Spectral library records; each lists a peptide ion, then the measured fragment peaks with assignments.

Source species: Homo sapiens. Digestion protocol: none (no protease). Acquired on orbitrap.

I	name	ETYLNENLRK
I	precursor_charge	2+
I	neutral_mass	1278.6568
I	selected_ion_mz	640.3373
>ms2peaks
102.055; 2.5 a1
120.081; 1.3
129.103; 1.6 y1-H2O
136.076; 66.2 imm(Y)
140.071; 9.0
147.113; 2.0 y1
154.924; 1.3
158.081; 2.8
175.119; 17.0
185.091; 11.5
186.030; 1.3
186.592; 1.3
195.075; 2.2
203.102; 11.3 a2
213.087; 23.3 b2-H2O
218.121; 3.4
228.136; 2.7 int LN
231.099; 13.9 b2
235.119; 1.8
237.123; 5.4 int TY-CO
239.599; 1.3
244.094; 2.7 int NE
249.160; 8.4 int YL-CO
265.119; 2.6 int TY
277.154; 2.7 int YL
303.214; 4.8 y2
330.143; 6.0
346.180; 1.7
349.197; 2.4
358.140; 12.9 int NEN
376.150; 25.8 b3-H2O
378.131; 2.0
387.217; 8.5 y6²⁺
392.205; 5.2
394.163; 9.6 b3
409.229; 2.0
416.301; 1.9 y3
426.649; 1.6
427.162; 1.8
443.761; 10.1 y7²⁺
483.231; 2.0
513.316; 1.9 y4-NH3
516.781; 2.5 y8-NH3²⁺
530.344; 17.4 y4
544.215; 2.2
581.719; 3.9
587.718; 3.0
603.714; 2.1
623.294; 9.0
627.326; 2.8
642.354; 2.5 y5-NH3
645.332; 12.3
659.384; 25.0 y5
700.118; 1.5
755.421; 2.9 y6-H2O
756.401; 25.0 y6-NH3
758.421; 3.4
773.426; 100.0 y6
784.394; 2.1
854.324; 10.1
869.483; 10.1 y7-NH3
886.514; 65.0 y7
897.482; 1.4
1032.562; 2.7 y8-NH3
1049.580; 87.5 y8
1130.422; 9.3
1133.570; 2.1 b9
1150.622; 15.0 y9
1151.578; 1.9
1196.025; 1.7
1243.613; 16.5
1261.655; 59.7
ID confidence: almost certain

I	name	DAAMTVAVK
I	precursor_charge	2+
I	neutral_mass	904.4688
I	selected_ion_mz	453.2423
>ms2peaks
70.066; 5.2
72.082; 6.9 imm(V)
74.061; 3.8 imm(T)
84.045; 2.8
84.082; 4.8 imm(K-NH3)
86.098; 5.9
88.040; 5.3 a1
99.055; 2.4
104.053; 8.6 imm(M)
115.087; 2.8
120.082; 1.3
127.087; 4.3
129.103; 7.1 y1-H2O
130.087; 5.4 y1-NH3
141.066; 12.2
143.118; 1.0 int VA-CO
147.113; 11.9 y1
159.077; 100.0 a2
171.113; 3.6 int VA
173.129; 2.3 int TV-CO
175.091; 7.4 int AM-CO
175.120; 1.5
185.075; 1.4
187.072; 81.4 b2
201.124; 3.3 int TV
203.085; 1.9 int AM
212.103; 1.0
213.087; 4.6
216.959; 7.4
228.170; 1.1 y2-H2O
246.182; 11.5 y2
258.109; 20.1 b3
270.183; 1.5 int VAV
272.162; 8.8 int TVA
286.122; 1.3 int AMT-H2O
294.599; 1.0
304.007; 1.2
304.132; 3.2 int AMT
314.155; 1.6
317.219; 16.3 y3
332.161; 2.1
351.205; 1.8 y7-H2O²⁺
371.228; 2.7 int TVAV
375.205; 1.8
385.192; 6.7
385.247; 1.7
400.719; 1.4
403.201; 9.2 int AMTV
416.288; 9.9 y4
456.228; 9.0
474.238; 5.7
484.259; 1.9
502.268; 1.7
503.291; 1.9
517.336; 33.7 y5
555.293; 2.7
630.359; 1.8 y6-H2O
648.375; 41.1 y6
701.404; 2.5 y7-H2O
719.413; 47.8 y7
ID confidence: almost certain

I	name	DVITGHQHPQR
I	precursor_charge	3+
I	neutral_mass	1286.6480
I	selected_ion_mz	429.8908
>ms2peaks
104.070; 1.4
110.072; 10.2 imm(H)
116.072; 1.6
127.087; 4.9
129.103; 3.7
131.082; 1.2 int TG-CO
142.087; 4.3
143.117; 1.1
159.076; 2.3 int TG
159.113; 3.6
169.098; 8.5
173.093; 1.3
175.119; 11.4 y1
183.113; 1.2
185.093; 2.7
187.108; 76.4 a2
187.144; 4.3 int IT-CO
195.088; 4.8 int GH
195.123; 1.3
215.103; 15.6 b2
215.140; 1.3 int IT
218.256; 1.3
229.119; 1.1
266.126; 3.3 int HQ
268.132; 2.0
278.125; 1.3 int TGH-H2O
283.237; 1.3
296.136; 4.1 int TGH
303.179; 1.3 y2
313.162; 1.4
323.147; 1.7 int GHQ
328.160; 5.9
339.155; 1.4
360.029; 4.7
368.188; 3.5
381.225; 1.4
383.203; 1.9 y3-NH3
384.192; 4.3
400.231; 31.8 y3
409.224; 1.7
411.219; 1.6 b4-H2O
421.706; 1.5 y7-NH3²⁺
424.195; 3.6 int TGHQ
426.249; 1.2
442.776; 4.2
450.228; 1.1
460.205; 1.7 int GHQH
482.280; 1.4
519.280; 1.3 y4-H2O
528.776; 1.8 y9-NH3²⁺
531.271; 1.6
533.261; 1.2
561.254; 3.6
646.340; 1.9
648.324; 1.6 y5-NH3
657.350; 1.5
665.346; 21.9 y5
674.335; 4.0
802.410; 27.4 y6
824.387; 5.5
859.432; 100.0 y7
942.465; 9.6 y8-H2O
960.477; 67.4 y8
1055.541; 6.1 y9-H2O
1073.564; 86.5 y9
ID confidence: almost certain